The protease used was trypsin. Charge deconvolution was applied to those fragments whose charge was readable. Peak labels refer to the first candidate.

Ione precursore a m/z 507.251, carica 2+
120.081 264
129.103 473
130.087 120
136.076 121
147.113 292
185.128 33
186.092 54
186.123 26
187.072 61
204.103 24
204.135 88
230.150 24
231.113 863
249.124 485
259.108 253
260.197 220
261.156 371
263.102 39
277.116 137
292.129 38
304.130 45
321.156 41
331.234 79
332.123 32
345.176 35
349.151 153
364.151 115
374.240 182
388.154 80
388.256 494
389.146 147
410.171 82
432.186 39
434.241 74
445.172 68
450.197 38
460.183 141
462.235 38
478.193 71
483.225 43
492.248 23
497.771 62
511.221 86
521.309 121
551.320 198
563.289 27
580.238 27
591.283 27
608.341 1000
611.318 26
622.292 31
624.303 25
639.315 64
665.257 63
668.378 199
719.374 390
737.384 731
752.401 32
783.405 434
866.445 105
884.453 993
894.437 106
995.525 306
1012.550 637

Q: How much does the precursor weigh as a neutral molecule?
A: First m/z − 1.00728, then × 2: 1012.487 Da.

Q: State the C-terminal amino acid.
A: The residue is lysine (K).

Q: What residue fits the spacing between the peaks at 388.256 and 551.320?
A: That is a gap of 163.064, so it matches tyrosine (Y) (residue mass 163.063).

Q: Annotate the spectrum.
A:
y1 +K: 147.11
y2 +I: 260.20
y3 +A: 331.23
y4 +G: 388.26
y5 +Y: 551.32
y6 +G: 608.34
y7 +E: 737.38
y8 +F: 884.45
b2 +EF: 277.12
y1-H2O: 129.10
y1-NH3: 130.09
y7-H2O: 719.37
y8-H2O: 866.45
b2-H2O: 259.11
b3-H2O: 388.15
b4-H2O: 445.17
b6-H2O: 665.26
a2: 249.12
internal AI: 185.13
internal EG: 187.07
internal YGA: 292.13
internal GYGA: 349.15
imm(F): 120.08
imm(Y): 136.08

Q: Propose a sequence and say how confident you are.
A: EFEGYGAIK - confident, 99%

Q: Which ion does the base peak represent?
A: Ion y6 is the peak at m/z 608.341: the last 6 residues (GYGAIK), charge 1+.

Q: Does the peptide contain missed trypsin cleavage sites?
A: No site was missed.

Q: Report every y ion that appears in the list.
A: y1, y2, y3, y4, y5, y6, y7 and y8.